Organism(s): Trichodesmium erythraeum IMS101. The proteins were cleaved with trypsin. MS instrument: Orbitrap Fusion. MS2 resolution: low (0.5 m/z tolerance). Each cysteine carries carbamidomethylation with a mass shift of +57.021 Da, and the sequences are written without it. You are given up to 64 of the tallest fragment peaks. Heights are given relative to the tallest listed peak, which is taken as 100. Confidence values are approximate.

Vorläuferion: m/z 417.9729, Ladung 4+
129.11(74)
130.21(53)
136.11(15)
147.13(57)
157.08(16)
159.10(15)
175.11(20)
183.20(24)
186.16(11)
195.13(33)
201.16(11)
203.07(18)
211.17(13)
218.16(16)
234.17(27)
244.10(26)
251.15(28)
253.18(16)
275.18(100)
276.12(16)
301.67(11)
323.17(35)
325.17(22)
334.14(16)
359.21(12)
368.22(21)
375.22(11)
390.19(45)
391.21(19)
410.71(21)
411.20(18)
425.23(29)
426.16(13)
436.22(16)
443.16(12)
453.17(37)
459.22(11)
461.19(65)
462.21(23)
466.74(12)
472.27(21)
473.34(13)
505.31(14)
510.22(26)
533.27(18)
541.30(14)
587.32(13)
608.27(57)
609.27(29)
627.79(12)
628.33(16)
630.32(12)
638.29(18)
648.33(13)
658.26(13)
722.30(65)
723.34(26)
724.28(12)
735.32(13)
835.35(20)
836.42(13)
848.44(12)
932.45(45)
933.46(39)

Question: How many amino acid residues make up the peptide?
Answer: It contains 16 residues.

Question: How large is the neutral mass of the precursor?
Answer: 1667.862 Da, calculated as (m/z − 1.00728) × 4.

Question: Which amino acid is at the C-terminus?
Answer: That is lysine (K).

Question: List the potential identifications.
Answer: VSDIHGKPLNFADGAK (very high, 99%)

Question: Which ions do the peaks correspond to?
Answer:
y1+ +K: 147.13
y2+ +A: 218.16
y3+ +G: 275.18
y4+ +D: 390.19
y5+ +A: 461.19
y6+ +F: 608.27
y7+ +N: 722.30
y8+ +L: 835.35
y9+ +P: 932.45
y9++: 466.74
y12++ +HGK: 628.33
y1-H2O+: 129.11
y5-H2O+: 443.16
a2+: 159.10
y5+ iso1: 462.21
y7+ iso1: 723.34
y8+ iso1: 836.42